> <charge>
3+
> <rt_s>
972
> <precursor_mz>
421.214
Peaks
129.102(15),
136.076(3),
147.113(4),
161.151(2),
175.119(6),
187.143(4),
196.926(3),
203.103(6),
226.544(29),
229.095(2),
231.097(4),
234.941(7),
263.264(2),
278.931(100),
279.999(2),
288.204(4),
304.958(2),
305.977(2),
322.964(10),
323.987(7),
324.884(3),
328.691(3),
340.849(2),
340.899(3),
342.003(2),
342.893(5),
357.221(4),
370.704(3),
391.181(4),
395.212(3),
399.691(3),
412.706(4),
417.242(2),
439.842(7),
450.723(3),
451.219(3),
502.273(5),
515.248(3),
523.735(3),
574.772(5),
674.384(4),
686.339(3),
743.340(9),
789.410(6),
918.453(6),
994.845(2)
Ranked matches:
* LTEEDEKEIR [0.99]
Chemical formula: C52H88N14O22; Backbone bonds with an ion: 7 of 9
Peak annotations:
y1	175.119
y2	288.204
y3	417.242
y5	674.384
y6	789.410
y6 2+	395.212
y7	918.453
y9 2+	574.772
y5-H2O 2+	328.691
y7-H2O 2+	450.723
y7-NH3 2+	451.219
y8-H2O 2+	515.248
a2	187.143

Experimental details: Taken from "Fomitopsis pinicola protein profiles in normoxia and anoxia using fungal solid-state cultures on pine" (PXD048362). The sample is from Fomitopsis pinicola. The enzyme used for digestion was trypsin. The mass spectrometer used for acquisition was Orbitrap Exploris 480.